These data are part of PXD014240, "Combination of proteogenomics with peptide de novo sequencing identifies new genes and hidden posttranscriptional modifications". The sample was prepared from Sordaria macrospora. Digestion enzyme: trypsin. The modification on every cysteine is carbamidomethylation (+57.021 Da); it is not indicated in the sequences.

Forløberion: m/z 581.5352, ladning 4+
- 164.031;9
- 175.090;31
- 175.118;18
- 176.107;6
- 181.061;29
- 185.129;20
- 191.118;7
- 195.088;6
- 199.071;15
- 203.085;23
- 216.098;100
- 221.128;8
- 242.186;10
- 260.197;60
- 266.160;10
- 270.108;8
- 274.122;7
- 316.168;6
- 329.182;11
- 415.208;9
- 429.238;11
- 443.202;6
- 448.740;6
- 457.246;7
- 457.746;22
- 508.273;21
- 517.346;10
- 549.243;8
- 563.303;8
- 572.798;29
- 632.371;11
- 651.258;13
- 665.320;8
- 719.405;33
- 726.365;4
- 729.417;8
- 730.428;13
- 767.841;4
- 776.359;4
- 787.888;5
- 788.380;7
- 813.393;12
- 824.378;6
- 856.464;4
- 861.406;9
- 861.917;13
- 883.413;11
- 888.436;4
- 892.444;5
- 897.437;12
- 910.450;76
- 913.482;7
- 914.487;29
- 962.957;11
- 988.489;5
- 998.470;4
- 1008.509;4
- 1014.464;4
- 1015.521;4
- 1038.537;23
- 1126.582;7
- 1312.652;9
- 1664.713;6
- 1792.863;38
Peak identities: b2 (216.098) | y8 (910.450) | y2 (260.197) | y15 (1792.863) | AM-28 internal (175.090) | y9 (1038.537) | AM internal (203.085) | LA internal (185.129) | b2-17 (199.071) | PSYTSD internal (651.258) | y7 (813.393) | b3 (329.182) | y2-18 (242.186) | HK internal (266.160) | y11 (1312.652) | y14^2 (861.406) | y5 (563.303) | AMA internal (274.122) | LAM internal (316.168) | y8-18 (892.444) | y13^2 (787.888) | y6 (726.365)
Rank 1: SQLAMAFFDHHKPSYTSDLK (high)
Modified residues: none
Elemental formula: C105H155N27O31S
Calculated mass: 2322.1103 Da
Error: +0.6 ppm
Share of listed intensity explained: 53%
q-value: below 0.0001
Neutral mass: 2322.112 Da
Residues the ladder does not order: S1-Q2, A4-M5, F8-D9, T16-D18, L19-K20